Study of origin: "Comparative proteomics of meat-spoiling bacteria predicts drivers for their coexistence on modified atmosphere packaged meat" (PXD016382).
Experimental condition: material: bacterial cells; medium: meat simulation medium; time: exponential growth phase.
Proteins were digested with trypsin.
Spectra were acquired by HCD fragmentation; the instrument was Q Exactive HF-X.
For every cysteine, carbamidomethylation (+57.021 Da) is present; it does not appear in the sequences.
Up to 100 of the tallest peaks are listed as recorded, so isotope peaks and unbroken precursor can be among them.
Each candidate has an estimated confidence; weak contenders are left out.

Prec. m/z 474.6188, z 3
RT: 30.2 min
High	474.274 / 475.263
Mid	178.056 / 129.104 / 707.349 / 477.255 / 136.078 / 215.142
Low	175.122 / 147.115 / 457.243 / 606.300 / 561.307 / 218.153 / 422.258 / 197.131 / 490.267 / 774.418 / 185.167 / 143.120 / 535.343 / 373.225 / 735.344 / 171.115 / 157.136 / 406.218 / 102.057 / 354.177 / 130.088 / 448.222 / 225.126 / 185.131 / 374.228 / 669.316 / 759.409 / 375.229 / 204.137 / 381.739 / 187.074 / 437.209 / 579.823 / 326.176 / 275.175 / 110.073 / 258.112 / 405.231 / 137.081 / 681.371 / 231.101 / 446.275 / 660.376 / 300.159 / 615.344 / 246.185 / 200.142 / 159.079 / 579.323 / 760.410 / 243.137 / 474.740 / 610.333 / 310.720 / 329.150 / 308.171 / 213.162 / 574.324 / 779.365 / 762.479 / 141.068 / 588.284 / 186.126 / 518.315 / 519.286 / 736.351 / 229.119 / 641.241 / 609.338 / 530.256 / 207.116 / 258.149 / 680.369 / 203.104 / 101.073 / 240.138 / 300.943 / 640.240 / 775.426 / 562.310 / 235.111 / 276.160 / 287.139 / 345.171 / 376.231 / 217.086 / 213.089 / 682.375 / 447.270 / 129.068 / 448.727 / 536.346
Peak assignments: 147.115 y1 +K; 204.137 y2 +G; 275.175 y3 +A; 490.267 y5 +SQ; 561.307 y6 +A; 660.376 y7 +V; 774.418 y8 +N; 422.258 b4; 535.343 b5 +I; 762.479 b7 +IN; 381.739 b7²⁺; 129.104 y1-H2O; 130.088 y1-NH3; 186.126 y2-H2O; 258.149 y3-NH3; 405.231 b4-NH3; 518.315 b5-NH3; 373.225 b7-NH3²⁺; 101.073 imm(Q); 110.073 imm(H); 536.346 b5 isotope; 562.310 y6 isotope; 775.426 y8 isotope
Candidate sequences:
1) KVGHIINVASQAGK (prob. 0.99)
Elemental formula: C62H108N20O18
Matched intensity: 14%
Bond coverage: 9 of 13
Source protein: SDR family oxidoreductase (RAK27_05815, A0AAW9K353)
Species: Carnobacterium maltaromaticum
Measured neutral mass: 1420.835 Da
Order taken from the database: K1-H4, S10-Q11